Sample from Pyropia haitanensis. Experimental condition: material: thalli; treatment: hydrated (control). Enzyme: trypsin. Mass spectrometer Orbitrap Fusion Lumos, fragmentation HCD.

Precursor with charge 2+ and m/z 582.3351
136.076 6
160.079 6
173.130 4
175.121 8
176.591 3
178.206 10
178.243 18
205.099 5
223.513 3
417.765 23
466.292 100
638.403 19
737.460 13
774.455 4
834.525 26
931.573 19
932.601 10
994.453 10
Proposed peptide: MTPPVGPLPVR [secure]
Calculated mass: 1162.6533 Da | Bonds covered: 5 of 10 | From protein: Carbonic anhydrase (A0A075WUA8) | Protein positions: 76-86 | Order not fixed by the main ion series: M1-T2, G6-V10
Peak assignments:
175.121: y1 +R
638.403: y6
737.460: y7 +V
834.525: y8 +P
417.765: y8^2+
931.573: y9 +P
466.292: y9^2+
205.099: a2